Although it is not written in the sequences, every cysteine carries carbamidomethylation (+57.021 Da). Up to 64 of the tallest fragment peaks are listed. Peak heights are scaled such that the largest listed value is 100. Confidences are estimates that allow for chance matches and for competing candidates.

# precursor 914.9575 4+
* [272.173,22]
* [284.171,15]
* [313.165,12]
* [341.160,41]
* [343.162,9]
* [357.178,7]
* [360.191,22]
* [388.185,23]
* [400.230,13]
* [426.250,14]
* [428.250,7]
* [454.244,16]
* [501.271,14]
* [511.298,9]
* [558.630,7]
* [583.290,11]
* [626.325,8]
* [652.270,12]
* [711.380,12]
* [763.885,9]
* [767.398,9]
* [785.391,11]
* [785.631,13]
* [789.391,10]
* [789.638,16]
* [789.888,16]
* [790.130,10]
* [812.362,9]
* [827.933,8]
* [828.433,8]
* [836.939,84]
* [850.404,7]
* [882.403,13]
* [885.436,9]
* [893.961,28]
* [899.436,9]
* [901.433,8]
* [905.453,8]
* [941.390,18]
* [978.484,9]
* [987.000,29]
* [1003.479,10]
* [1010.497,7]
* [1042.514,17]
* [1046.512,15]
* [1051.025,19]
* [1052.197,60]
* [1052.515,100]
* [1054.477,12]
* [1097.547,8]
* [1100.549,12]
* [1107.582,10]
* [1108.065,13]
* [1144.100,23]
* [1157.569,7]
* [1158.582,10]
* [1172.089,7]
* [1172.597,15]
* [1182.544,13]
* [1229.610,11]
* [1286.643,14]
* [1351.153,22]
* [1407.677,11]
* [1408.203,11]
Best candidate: (ac)-ALYIPGWIENDEIQWNPPRPEINKDDVQHK
Assignment confidence: 90%
Lower-ranked matches: none found
Modified residues: acetylation on the N-terminus | Error: -1.4 ppm | Share of listed intensity explained: 46% | Cleavages seen: 14 of 29 | Protein match: Calcium-activated chloride channel regulator 1 (CLCA1, A8K7I4) | Location: 695-724 | Species: Homo sapiens
Peak labels: {"284.171": "y2", "511.298": "y4", "626.325": "y5", "836.939": "y14 2+", "893.961": "y15 2+", "987.000": "y16 2+", "1051.025": "y17 2+", "1107.582": "y18 2+", "1172.089": "y19 2+", "1229.610": "y20 2+", "1286.643": "y21 2+", "1351.153": "y22 2+", "1407.677": "y23 2+", "1052.197": "y26 3+", "827.933": "y14-H2O 2+", "828.433": "y14-NH3 2+", "885.436": "y15-NH3 2+", "978.484": "y16-NH3 2+", "1042.514": "y17-NH3 2+", "341.160": "int. PGW", "343.162": "int. DVQ", "357.178": "int. IEN", "454.244": "int. IPGW", "583.290": "int. PGWIE", "1172.597": "y19 2+ 13C"}

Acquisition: Species of origin: Homo sapiens. Recorded for this sample: material: colon mucosal biopsy (sigmoid colon); clinical group: healthy; treatment: formalin-fixed paraffin-embedded; time: 0 min before stabilization; method: label-free nanoLC-MS/MS, Q Exactive Plus, positive HCD. The data were collected using HCD fragmentation.